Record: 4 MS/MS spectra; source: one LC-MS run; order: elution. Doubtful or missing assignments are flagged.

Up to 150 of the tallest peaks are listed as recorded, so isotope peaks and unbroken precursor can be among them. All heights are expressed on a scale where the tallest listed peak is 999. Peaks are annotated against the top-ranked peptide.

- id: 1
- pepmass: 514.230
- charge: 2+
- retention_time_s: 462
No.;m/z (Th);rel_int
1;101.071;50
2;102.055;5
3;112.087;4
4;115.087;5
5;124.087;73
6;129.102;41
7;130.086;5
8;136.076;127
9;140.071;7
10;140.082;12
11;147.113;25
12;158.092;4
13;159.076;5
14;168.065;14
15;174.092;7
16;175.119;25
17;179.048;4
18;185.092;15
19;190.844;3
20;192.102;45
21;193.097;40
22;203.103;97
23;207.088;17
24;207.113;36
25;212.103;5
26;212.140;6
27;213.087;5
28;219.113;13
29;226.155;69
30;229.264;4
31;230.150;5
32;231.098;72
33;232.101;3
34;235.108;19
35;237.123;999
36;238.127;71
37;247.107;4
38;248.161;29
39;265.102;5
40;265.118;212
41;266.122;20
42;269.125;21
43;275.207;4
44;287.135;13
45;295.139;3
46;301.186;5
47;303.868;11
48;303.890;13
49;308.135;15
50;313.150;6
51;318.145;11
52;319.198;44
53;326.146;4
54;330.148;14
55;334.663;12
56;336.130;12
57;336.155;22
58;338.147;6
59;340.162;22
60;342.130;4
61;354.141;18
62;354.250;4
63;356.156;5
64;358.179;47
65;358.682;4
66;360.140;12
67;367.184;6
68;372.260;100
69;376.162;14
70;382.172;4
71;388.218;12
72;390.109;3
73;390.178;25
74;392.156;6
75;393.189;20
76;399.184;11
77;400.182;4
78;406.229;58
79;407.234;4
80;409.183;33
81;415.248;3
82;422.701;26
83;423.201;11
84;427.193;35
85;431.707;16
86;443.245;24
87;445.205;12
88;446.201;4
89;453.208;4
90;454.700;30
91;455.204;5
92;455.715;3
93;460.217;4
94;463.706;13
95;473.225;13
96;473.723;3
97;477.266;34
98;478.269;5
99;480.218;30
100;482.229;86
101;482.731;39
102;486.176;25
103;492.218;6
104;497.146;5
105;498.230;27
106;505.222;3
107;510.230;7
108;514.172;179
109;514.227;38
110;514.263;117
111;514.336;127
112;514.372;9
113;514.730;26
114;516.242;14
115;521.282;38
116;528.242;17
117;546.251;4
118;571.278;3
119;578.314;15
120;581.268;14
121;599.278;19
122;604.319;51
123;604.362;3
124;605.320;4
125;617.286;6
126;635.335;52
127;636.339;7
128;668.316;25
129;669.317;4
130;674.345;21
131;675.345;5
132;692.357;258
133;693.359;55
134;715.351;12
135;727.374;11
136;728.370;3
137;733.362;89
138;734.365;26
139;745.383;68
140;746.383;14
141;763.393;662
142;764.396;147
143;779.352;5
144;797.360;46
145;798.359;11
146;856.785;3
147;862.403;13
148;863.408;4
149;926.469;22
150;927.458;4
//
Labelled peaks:
immonium E	102.06
immonium R-17	112.09
y(1)-17	158.09
y(1)	175.12
a(2)	203.10
b(2)-18	213.09
b(2)	231.10
b(2) iso1	232.10
y(4)-17^2+	326.15
y(4)^2+	334.66
b(3)-18	342.13
b(3)	360.14
y(5)-64^2+	367.18
y(2)-17	376.16
y(5)-18^2+	390.18
y(2)	393.19
y(5)^2+	399.18
y(6)-64^2+	431.71
y(6)-18^2+	454.70
y(6)-18^2+ iso1	455.20
y(6)^2+	463.71
precursor-64^2+	482.23
precursor-64^2+ iso1	482.73
precursor-18^2+	505.22
precursor^2+	514.23
y(3)	521.28
y(4)-64	604.32
y(4)-64 iso1	605.32
y(4)	668.32
y(4) iso1	669.32
y(5)-64	733.36
y(5)-64 iso1	734.37
y(5)-18	779.35
y(5)	797.36
y(5) iso1	798.36
y(6)-64	862.40
y(6)-64 iso1	863.41
Call: TEEM[Oxidation]KW[Dioxidation]R 40%; alternatively none of these 60%

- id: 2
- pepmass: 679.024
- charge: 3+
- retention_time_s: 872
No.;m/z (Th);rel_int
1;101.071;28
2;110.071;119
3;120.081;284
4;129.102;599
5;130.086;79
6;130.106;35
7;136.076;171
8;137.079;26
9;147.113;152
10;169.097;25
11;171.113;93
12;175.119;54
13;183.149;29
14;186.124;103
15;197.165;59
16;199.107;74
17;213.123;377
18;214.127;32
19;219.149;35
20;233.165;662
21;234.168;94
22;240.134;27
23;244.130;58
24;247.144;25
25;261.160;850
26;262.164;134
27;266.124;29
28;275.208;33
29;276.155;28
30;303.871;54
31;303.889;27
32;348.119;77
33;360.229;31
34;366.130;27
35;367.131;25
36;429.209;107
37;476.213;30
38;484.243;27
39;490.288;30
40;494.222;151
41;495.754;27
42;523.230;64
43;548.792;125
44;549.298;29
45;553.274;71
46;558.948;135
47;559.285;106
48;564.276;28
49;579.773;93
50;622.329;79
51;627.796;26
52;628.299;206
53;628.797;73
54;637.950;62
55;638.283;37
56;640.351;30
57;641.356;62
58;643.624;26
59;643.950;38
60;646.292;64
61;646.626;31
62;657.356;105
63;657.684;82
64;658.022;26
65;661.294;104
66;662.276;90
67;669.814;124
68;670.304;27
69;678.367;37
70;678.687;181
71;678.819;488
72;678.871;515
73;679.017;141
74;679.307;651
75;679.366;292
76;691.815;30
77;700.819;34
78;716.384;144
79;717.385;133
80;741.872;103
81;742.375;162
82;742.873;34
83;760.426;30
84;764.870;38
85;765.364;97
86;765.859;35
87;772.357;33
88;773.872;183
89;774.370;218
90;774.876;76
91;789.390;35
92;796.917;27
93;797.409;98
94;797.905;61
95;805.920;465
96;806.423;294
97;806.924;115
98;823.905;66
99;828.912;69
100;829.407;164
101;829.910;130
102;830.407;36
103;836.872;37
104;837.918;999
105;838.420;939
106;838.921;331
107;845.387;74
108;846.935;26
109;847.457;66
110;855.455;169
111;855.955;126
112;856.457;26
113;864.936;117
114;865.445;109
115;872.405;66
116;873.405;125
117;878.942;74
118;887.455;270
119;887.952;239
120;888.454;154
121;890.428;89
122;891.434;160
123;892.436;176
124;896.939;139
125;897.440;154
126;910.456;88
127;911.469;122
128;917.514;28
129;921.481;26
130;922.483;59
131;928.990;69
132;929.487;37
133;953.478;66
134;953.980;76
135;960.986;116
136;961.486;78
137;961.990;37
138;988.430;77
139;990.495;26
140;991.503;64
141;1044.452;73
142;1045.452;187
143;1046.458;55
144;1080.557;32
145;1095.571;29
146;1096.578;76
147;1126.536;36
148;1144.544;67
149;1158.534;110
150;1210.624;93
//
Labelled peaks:
immonium Q	101.07
immonium F	120.08
y(1)-18	129.10
y(1)-17	130.09
y(1)-18 iso1	130.11
y(1)	147.11
a(2)	233.17
a(2) iso1	234.17
internal SGV	244.13
b(2)	261.16
b(2) iso1	262.16
y(2)	275.21
b(3)	360.23
internal VNNT	429.21
y(10)-17^2+	553.27
y(15)^3+	558.95
y(15)^3+ iso1	559.29
precursor-64^3+	657.36
precursor-64^3+ iso1	657.68
precursor-64^3+ iso2	658.02
precursor^3+	678.69
precursor^3+ iso1	679.02
y(7)	760.43
y(14)^2+	789.39
y(15)-64^2+	805.92
y(15)-64^2+ iso1	806.42
y(15)-64^2+ iso2	806.92
y(15)-18^2+	828.91
y(15)-17^2+	829.41
y(15)-17^2+ iso1	829.91
y(15)-17^2+ iso2	830.41
y(15)^2+	837.92
y(15)^2+ iso1	838.42
y(15)^2+ iso2	838.92
y(8)	847.46
y(16)-64^2+	855.46
y(16)-64^2+ iso1	855.96
y(16)-64^2+ iso2	856.46
y(16)-17^2+	878.94
y(16)^2+	887.46
y(16)^2+ iso1	887.95
y(16)^2+ iso2	888.45
y(17)-64^2+	928.99
y(17)-64^2+ iso1	929.49
y(17)^2+	960.99
y(17)^2+ iso1	961.49
y(17)^2+ iso2	961.99
b(11)-64	1210.62
Call: IFVPARNNM[Oxidation]QSGVNNTKK via the M+1 peak 90%
Calculated mass: 2033.0476 Da
Bonds covered: 8 of 17
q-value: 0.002
Order not shown by the fragments: A5-Q10, G12-T16

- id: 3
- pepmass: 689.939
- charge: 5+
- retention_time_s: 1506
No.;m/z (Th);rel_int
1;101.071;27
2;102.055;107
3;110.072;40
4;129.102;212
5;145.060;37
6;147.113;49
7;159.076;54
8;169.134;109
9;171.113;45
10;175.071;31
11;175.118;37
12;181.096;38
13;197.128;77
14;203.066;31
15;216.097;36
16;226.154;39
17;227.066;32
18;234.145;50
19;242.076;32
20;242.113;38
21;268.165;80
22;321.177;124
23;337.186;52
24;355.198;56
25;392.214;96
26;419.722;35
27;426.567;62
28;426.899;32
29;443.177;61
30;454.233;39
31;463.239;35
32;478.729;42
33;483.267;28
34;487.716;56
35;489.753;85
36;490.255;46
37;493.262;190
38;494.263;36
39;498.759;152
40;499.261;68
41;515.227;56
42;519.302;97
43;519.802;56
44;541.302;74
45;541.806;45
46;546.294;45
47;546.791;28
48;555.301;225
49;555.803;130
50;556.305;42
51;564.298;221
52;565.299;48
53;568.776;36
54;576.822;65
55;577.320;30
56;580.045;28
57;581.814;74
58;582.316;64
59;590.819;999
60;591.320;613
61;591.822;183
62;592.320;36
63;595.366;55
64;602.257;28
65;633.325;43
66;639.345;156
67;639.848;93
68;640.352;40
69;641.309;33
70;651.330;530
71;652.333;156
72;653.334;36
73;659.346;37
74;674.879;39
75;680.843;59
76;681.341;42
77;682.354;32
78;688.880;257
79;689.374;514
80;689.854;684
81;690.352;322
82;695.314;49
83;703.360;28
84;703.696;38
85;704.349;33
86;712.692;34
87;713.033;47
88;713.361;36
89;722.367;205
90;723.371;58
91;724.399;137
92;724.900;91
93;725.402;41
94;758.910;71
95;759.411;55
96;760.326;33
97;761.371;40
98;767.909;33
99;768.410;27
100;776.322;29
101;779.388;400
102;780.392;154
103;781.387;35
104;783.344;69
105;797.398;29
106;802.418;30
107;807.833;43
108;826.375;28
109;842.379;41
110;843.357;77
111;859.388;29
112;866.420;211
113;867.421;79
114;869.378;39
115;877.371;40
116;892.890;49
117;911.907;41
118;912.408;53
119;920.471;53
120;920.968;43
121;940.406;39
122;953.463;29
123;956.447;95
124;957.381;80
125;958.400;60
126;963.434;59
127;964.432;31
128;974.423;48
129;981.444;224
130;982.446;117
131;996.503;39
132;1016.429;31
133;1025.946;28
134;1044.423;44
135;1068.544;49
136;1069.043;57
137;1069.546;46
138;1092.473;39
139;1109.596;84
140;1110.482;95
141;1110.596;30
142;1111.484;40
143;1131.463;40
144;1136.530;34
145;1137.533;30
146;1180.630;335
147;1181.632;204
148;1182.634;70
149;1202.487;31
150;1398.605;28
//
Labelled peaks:
immonium E	102.06
immonium H	110.07
y(1)-18	129.10
internal SG	145.06
y(1)	147.11
internal SA	159.08
internal PV-28	169.13
internal GI	171.11
internal SS	175.07
internal PV	197.13
internal DS	203.07
internal SGA	216.10
internal PK	226.15
y(2)	234.15
internal APV	268.17
y(3)	321.18
internal PKE-18	337.19
internal PKE	355.20
y(4)	392.21
b(8)^2+	419.72
b(13)^3+	426.57
b(13)^3+ iso1	426.90
internal PTED	443.18
b(9)-18^2+	454.23
b(9)^2+	463.24
b(15)^3+	483.27
b(10)-18^2+	489.75
b(10)-18^2+ iso1	490.26
y(5)	493.26
y(5) iso1	494.26
b(10)^2+	498.76
b(10)^2+ iso1	499.26
internal PKEC[Carbamidomethyl]	515.23
b(11)^2+	555.30
b(11)^2+ iso1	555.80
b(11)^2+ iso2	556.31
y(6)	564.30
y(6) iso1	565.30
b(12)-18^2+	581.81
b(12)-18^2+ iso1	582.32
b(12)^2+	590.82
b(12)^2+ iso1	591.32
b(12)^2+ iso2	591.82
b(12)^2+ iso3	592.32
y(7)-18	633.33
b(13)^2+	639.35
b(13)^2+ iso1	639.85
b(13)^2+ iso2	640.35
y(7)	651.33
y(7) iso1	652.33
y(7) iso2	653.33
b(20)^3+	659.35
y(8)-18	704.35
b(21)^3+	712.69
b(21)^3+ iso1	713.03
y(8)	722.37
y(8) iso1	723.37
b(15)^2+	724.40
b(15)^2+ iso1	724.90
b(15)^2+ iso2	725.40
b(16)-18^2+	758.91
b(16)-18^2+ iso1	759.41
y(9)-18	761.37
b(16)^2+	767.91
b(16)^2+ iso1	768.41
y(9)	779.39
y(9) iso1	780.39
b(17)-18^2+	802.42
y(10)	866.42
y(10) iso1	867.42
y(18)^2+	911.91
y(18)^2+ iso1	912.41
y(11)-18	963.43
y(11)-18 iso1	964.43
y(11)	981.44
y(11) iso1	982.45
b(10)	996.50
y(21)-17^2+	1025.95
b(21)^2+	1068.54
b(21)^2+ iso1	1069.04
b(21)^2+ iso2	1069.55
y(12)-18	1092.47
b(11)	1109.60
y(12)	1110.48
b(11) iso1	1110.60
y(12) iso1	1111.48
b(12)	1180.63
b(12) iso1	1181.63
b(12) iso2	1182.63
Call: KVDGISHTSALAPVASSPKEC[Carbamidomethyl]PTEDSGASATASSK via the M+2 peak 99%
Calculated mass: 3442.6522 Da
Bonds covered: 23 of 34
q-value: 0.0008
Order not shown by the fragments: K1-T8, V14-A15, P18-E20, P22-T23

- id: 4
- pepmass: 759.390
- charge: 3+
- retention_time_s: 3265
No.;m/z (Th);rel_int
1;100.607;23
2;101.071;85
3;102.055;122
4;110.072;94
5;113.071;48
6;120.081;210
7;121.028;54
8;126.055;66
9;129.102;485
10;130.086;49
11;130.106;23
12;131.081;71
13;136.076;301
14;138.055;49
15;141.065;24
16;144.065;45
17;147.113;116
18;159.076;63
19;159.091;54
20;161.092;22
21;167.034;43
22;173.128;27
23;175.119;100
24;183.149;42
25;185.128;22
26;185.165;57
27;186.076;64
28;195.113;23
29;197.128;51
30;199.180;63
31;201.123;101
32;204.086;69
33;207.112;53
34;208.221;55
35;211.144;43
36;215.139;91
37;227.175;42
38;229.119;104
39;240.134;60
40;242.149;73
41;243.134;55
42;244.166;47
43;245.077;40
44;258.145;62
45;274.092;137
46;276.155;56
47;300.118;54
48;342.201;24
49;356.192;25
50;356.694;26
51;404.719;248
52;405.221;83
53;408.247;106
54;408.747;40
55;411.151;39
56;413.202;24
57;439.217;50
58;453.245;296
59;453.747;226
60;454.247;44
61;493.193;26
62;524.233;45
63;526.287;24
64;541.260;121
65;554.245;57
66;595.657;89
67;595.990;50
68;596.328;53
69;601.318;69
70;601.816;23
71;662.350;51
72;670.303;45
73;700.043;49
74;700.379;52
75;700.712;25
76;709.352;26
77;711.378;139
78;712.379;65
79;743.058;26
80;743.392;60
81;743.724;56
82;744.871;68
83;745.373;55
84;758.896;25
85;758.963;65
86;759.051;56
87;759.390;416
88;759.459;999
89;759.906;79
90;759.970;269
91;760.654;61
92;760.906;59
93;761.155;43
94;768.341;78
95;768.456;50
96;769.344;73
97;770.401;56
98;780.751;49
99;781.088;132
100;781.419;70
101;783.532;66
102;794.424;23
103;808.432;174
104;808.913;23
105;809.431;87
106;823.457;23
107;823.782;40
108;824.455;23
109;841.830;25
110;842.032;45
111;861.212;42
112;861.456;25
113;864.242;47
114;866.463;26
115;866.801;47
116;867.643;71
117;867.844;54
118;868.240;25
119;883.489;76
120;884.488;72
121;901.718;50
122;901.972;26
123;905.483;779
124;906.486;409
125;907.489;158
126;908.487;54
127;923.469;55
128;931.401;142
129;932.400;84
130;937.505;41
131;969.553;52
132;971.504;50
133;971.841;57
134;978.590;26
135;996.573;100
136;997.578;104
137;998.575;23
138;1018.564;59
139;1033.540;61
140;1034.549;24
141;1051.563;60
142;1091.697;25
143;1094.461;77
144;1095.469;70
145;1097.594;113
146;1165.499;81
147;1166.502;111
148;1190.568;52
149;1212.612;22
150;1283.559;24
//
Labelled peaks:
immonium Q	101.07
immonium E	102.06
y(1)-18	129.10
y(1)-17	130.09
y(1)-18 iso1	130.11
immonium Y	136.08
y(1)	147.11
a(2)	201.12
b(2)	229.12
y(2)-18	258.15
y(2)	276.16
b(3)	342.20
y(3)	439.22
y(4)	554.25
y(6)	768.34
y(6) iso1	769.34
b(7)	770.40
b(8)-17	866.46
b(8)	883.49
b(8) iso1	884.49
y(7)	931.40
y(7) iso1	932.40
b(9)	996.57
b(9) iso1	997.58
b(9) iso2	998.58
y(8)	1094.46
y(8) iso1	1095.47
y(9)	1165.50
y(9) iso1	1166.50
Call: DLIQGKDLLIAYYDVDYEK via the M+2 peak 99%
Calculated mass: 2273.1467 Da
Bonds covered: 13 of 18
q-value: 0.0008
Order not shown by the fragments: D1-L2, Q4-D7, D14-V15

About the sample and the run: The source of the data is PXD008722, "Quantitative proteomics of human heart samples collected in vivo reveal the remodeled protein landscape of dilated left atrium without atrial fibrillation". organism=Homo sapiens. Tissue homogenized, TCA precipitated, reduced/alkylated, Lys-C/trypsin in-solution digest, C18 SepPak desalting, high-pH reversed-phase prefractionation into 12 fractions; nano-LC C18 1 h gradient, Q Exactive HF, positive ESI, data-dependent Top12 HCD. Experimental condition: material: right atrium biopsy; clinical group: mitral valve regurgitation; fraction: 7. Digested with trypsin. Fragmentation method: HCD.